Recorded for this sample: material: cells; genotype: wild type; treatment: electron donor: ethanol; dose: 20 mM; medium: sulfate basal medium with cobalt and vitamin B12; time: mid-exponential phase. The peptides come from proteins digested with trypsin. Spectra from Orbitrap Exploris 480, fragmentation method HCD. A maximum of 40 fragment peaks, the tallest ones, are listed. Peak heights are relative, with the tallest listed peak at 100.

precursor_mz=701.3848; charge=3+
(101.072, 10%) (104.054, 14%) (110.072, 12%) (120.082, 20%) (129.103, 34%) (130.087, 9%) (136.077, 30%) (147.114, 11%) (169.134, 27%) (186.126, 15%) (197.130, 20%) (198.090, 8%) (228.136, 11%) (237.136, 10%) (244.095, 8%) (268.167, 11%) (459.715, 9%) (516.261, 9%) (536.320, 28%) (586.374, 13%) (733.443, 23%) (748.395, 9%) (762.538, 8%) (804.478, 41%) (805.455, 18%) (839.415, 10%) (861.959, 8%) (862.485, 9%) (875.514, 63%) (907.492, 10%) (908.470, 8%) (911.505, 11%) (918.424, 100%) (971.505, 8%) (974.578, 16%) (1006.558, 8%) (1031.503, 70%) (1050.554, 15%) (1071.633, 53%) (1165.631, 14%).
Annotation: imm(F) = 120.08, PV-CO internal = 169.13, PV internal = 197.13, NL internal = 228.14, PVA internal = 268.17, b8 2+ = 459.72, b9 2+ = 516.26, y10 2+ = 536.32, y5 = 586.37, y6 = 733.44, y7 = 804.48, y8 = 875.51, b8 = 918.42, y9 = 974.58, b9 = 1031.50, y10 = 1071.63
Peptide call: RVSETETDLPVAAFNLLAR
Certainty: good
Modified residues: none | Formula: C92H152N26O30 | Calculated monoisotopic mass: 2101.1168 Da | Precursor error: +7.5 ppm | Share of listed intensity explained: 63% | Cleavages seen: 7 of 18 | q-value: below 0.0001